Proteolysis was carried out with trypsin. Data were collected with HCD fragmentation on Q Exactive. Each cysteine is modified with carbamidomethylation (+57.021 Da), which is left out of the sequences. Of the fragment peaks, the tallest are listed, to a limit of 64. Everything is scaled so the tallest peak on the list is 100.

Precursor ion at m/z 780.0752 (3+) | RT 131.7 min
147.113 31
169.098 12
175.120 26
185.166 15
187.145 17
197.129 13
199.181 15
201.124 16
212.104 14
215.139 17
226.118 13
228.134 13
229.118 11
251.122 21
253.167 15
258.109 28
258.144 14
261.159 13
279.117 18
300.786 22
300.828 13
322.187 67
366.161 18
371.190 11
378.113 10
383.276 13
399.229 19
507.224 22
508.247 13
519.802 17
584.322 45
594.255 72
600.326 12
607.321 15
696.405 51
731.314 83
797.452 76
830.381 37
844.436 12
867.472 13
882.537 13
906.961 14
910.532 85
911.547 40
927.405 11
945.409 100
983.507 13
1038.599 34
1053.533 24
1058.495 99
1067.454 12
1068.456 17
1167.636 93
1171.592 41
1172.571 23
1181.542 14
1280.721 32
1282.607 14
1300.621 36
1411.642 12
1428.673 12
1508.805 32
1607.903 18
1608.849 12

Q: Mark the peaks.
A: 147.113 y1 +K, 507.224 y4 +ACE, 594.255 y5 +S, 731.314 y6 +H, 366.161 y6(2+), 830.381 y7 +V, 945.409 y8 +D, 1058.495 y9 +L, 1300.621 y11 +EL, 1428.673 y12 +Q, 383.276 b3 +LRL, 696.405 b6 +PTD, 797.452 b7 +T, 399.229 b7(2+), 910.532 b8 +L, 1038.599 b9 +Q, 519.802 b9(2+), 1167.636 b10 +E, 584.322 b10(2+), 1280.721 b11 +L, 1607.903 b14 +LDV, 258.144 y2-H2O, 927.405 y8-H2O, 1282.607 y11-H2O, 1411.642 y12-NH3, 253.167 b2-NH3, 882.537 a8, 187.145 TL-CO internal, 197.129 TL-H2O internal, 201.124 LD-CO internal, 215.139 TL internal, 229.118 LD internal, 258.109 QE internal, 371.190 LQE internal

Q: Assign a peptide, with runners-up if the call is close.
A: LRLPTDTLQELLDVHSACEK [99%]

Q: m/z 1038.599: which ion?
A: The identity of the m/z 1038.599 peak is b9: the first 9 residues (LRLPTDTLQ), charge 1+.